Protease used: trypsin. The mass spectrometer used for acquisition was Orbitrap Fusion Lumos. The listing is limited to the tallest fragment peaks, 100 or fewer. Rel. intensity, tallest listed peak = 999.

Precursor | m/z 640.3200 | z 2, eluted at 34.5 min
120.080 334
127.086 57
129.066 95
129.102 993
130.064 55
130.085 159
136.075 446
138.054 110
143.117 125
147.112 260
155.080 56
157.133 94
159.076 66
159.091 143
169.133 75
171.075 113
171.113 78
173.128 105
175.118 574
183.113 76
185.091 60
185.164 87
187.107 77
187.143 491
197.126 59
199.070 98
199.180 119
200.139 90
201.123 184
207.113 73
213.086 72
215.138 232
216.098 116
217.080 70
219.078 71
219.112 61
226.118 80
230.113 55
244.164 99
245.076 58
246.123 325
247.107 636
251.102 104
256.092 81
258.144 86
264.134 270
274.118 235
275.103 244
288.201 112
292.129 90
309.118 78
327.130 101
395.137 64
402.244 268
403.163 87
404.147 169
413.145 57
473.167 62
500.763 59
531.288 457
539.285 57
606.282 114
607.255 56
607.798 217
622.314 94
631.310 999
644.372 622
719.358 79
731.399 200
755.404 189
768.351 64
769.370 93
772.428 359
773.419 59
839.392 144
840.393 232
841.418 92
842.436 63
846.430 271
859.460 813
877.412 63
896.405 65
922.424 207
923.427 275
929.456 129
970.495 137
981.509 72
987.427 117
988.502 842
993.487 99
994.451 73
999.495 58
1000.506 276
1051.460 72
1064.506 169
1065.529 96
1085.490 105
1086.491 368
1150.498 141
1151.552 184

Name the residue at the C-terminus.
It is arginine (R).

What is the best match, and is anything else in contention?
QYESQLENLR (prob. 99%)

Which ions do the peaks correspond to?
y1 +R	175.118
y2 +L	288.201
y3 +N	402.244
y4 +E	531.288
y5 +L	644.372
y6 +Q	772.428
y7 +S	859.460
y8 +E	988.502
b2 +QY	292.129
y6-NH3	755.404
y7-NH3	842.436
y8-H2O	970.495
b2-H2O	274.118
b2-NH3	275.103
b3-H2O	403.163
b3-NH3	404.147
a2	264.134
prec-H2O 2+	631.310
imm. Y	136.075

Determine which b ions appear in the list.
b2.